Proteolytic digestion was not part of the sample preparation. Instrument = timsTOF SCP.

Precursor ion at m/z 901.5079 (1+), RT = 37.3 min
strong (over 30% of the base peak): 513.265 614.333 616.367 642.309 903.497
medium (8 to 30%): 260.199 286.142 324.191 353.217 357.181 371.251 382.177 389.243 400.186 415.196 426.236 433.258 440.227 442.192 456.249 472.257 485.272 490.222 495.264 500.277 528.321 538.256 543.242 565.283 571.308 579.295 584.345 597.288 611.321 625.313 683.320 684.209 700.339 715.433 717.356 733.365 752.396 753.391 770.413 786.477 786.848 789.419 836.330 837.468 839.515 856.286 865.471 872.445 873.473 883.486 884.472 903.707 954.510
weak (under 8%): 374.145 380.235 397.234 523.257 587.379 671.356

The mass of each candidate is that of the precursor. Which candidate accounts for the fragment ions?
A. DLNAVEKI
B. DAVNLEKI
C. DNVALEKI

DAVNLEKI, option B.

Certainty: firm
Identified fragments:
260.199  y(2)
286.142  b(3)
357.181  internal-NLE
382.177  b(4)-H2O
389.243  y(3)
400.186  b(4)
456.249  internal-VNLE
485.272  a(5)
495.264  b(5)-H2O
513.265  b(5)
616.367  y(5)
642.309  b(6)
715.433  y(6)
752.396  b(7)-H2O
753.391  b(7)-NH3
770.413  b(7)
786.477  y(7)
883.486  p-H2O
884.472  p-NH3